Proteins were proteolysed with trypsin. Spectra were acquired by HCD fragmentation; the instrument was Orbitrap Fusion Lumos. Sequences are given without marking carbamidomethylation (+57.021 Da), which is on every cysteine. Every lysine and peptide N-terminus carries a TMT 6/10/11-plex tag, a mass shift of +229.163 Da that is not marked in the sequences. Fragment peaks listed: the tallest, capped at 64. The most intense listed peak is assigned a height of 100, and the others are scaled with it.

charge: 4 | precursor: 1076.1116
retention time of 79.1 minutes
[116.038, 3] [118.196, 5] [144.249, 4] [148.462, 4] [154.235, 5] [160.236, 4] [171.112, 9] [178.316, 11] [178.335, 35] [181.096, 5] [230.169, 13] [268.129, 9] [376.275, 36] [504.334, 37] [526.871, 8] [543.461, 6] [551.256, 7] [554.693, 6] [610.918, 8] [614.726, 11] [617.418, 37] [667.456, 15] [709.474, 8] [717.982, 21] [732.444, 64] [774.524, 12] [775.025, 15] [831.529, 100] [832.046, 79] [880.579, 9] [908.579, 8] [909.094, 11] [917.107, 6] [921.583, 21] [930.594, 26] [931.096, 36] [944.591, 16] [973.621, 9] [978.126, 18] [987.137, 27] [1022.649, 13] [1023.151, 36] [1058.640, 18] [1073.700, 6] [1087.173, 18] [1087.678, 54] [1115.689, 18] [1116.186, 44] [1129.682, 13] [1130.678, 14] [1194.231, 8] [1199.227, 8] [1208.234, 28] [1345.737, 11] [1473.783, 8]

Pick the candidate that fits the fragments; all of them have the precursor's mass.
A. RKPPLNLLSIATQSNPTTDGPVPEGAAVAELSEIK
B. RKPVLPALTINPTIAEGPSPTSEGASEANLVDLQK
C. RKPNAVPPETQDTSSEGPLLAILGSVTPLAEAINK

The answer is RKPVLPALTINPTIAEGPSPTSEGASEANLVDLQK, option B.

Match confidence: confident
Annotation:
376.275	y1
504.334	y2
617.418	y3
732.444	y4
944.591	y6
1058.640	y7
1129.682	y8
1345.737	y10
526.871	b5^2+
610.918	b7^2+
667.456	b8^2+
717.982	b9^2+
774.524	b10^2+
554.693	b11^3+
930.594	b13^2+
987.137	b14^2+
1022.649	b15^2+
1087.173	b16^2+
1115.689	b17^2+
709.474	b9-17^2+
921.583	b13-18^2+
978.126	b14-18^2+
1199.227	b19-17^2+
230.169	whole tag
775.025	b10^2+ M+1
931.096	b13^2+ M+1
1116.186	b17^2+ M+1
1130.678	y8 M+1